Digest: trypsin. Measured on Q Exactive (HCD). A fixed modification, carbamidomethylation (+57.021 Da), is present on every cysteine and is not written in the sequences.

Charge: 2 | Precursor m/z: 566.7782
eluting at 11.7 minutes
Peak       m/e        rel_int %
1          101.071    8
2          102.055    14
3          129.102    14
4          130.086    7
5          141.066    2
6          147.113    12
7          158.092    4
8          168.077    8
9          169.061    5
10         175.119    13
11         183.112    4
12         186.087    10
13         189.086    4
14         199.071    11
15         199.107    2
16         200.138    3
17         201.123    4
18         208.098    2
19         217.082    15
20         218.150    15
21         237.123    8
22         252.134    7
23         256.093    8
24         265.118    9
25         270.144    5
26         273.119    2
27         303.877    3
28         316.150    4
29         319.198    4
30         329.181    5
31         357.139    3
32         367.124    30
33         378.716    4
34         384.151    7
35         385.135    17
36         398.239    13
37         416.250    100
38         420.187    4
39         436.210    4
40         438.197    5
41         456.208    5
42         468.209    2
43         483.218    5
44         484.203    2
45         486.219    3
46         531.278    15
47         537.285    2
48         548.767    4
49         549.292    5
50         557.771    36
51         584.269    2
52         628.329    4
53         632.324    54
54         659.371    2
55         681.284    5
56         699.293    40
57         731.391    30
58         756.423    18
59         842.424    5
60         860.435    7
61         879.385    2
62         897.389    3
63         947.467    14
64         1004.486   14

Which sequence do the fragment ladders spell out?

The precursor's neutral mass is 1131.542 Da, given m/z 566.7782 and charge 2+.

Start at 19.018 (water plus a proton) and follow the y series from the C-terminus:
y1 147.113: +128.095 = K
y2 218.150: +71.037 = A
y3 319.198: +101.048 = T
y4 416.250: +97.052 = P
y5 531.278: +115.028 = D
y6 632.324: +101.046 = T
y7 731.391: +99.067 = V
y8 860.435: +129.044 = E
y9 947.467: +87.032 = S
y10 1004.486: +57.019 = G
Step from the final y ion to the whole peptide (MH+): 128.06 = Q

b ions, from the N-terminus, starting at a proton (1.007):
b2 186.087: +185.080 = possibly A + N, or G + Q
b3 273.119: +87.032 = S

The peptide in the match is QGSEVTDPTAK, at 1131.541 Da by calculation.

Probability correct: 99%
Marked peaks: 101.07: a1 | 102.06: E immonium | 129.10: y1-H2O | 130.09: y1-NH3 | 147.11: y1 | 158.09: a2 | 168.08: b2-H2O | 169.06: b2-NH3 | 186.09: b2 | 189.09: int(SE-CO) | 199.07: int(SE-H2O) | 199.11: int(PT) | 200.14: y2-H2O | 201.12: y2-NH3 | 217.08: int(SE) | 218.15: y2 | 252.13: int(PTA-H2O) | 256.09: b3-NH3 | 270.14: int(PTA) | 273.12: b3 | 316.15: int(SEV) | 319.20: y3 | 384.15: b4-H2O | 385.14: b4-NH3 | 398.24: y4-H2O | 416.25: y4 | 483.22: b5-H2O | 484.20: b5-NH3 | 531.28: y5 | 557.77: precursor-H2O++ | 584.27: b6-H2O | 632.32: y6 | 699.29: b7-H2O | 731.39: y7 | 842.42: y8-H2O | 860.44: y8 | 897.39: b9-H2O | 947.47: y9 | 1004.49: y10